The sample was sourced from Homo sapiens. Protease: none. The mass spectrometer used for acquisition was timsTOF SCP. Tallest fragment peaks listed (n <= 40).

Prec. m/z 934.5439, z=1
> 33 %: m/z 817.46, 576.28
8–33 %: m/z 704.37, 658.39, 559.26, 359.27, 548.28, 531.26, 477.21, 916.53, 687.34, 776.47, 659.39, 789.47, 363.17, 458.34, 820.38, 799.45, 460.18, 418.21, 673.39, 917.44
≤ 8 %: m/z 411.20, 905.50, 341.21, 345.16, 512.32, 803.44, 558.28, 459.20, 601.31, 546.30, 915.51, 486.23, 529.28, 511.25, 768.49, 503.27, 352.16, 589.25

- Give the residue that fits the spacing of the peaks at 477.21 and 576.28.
  A residue mass of 99.07, that of valine (V), matches the observed gap of 99.07.

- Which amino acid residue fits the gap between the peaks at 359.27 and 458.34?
  Observed difference: 99.07. Matching residue: valine (V). Residue mass: 99.07.

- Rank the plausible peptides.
  SAFGNVKLV
Confidence in the match: 99%

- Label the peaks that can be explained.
  b4-18 at 345.16; y3 at 359.27; b4 at 363.17; internal FGNV at 418.21; y4 at 458.34; b5-18 at 459.20; b5-17 at 460.18; b5 at 477.21; a6 at 548.28; b6-18 at 558.28; b6-17 at 559.26; b6 at 576.28; b7-17 at 687.34; b7 at 704.37; y7 at 776.47; a8 at 789.47; b8-18 at 799.45; b8 at 817.46; p-18 at 916.53

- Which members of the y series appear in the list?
  y3, y4 and y7.

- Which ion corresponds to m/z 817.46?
  m/z 817.46 is labelled b8, which refers to the first 8 residues (SAFGNVKL), charge 1+.

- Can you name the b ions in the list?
  b4, b5, b6, b7 and b8.